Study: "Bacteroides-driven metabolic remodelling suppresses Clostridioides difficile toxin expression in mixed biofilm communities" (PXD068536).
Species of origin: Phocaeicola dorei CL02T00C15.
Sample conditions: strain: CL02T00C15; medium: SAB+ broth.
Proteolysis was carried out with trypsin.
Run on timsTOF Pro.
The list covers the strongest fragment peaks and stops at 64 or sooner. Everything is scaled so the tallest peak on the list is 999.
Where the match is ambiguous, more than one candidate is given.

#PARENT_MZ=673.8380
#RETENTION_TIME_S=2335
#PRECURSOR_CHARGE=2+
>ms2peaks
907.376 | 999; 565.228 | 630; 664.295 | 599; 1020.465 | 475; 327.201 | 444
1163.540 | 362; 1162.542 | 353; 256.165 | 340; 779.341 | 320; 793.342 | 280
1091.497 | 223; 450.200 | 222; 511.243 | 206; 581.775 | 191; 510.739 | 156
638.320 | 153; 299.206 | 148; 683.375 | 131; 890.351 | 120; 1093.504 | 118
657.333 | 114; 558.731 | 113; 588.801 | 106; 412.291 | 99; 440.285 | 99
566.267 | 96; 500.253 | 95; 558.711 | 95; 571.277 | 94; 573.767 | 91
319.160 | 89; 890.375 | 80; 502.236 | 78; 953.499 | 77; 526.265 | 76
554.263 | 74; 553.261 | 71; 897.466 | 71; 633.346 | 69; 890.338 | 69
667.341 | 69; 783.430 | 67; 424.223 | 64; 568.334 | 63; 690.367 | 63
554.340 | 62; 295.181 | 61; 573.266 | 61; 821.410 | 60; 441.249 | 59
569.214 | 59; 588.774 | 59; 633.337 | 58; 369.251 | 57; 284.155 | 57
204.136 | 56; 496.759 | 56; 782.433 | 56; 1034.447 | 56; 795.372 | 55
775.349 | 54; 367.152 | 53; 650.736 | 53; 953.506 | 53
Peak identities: 907.376 (y8), 565.228 (y5), 664.295 (y6), 1020.465 (y9), 327.201 (b4), 1163.540 (y11 iso1), 1162.542 (y11), 256.165 (b3), 793.342 (y7), 1091.497 (y10), 450.200 (y4), 581.775 (y11^2), 510.739 (y9^2), 638.320 (y12^2), 299.206 (a4), 683.375 (b7), 890.351 (y8-NH3), 412.291 (a5), 440.285 (b5), 319.160 (y3), 897.466 (b9), 554.340 (b6), 573.266 (y11-NH3^2), 369.251 (IAAL internal), 204.136 (y2), 782.433 (b8)
Interpretation: AIAALNEVDMDGK (confidence 0.99)
Modifications: none; Elemental formula: C56H95N15O21S; Calculated mass: 1345.6548 Da; Precursor error: +5.0 ppm; Bond coverage: 11 of 12; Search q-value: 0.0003; Observed mass: 1345.661 Da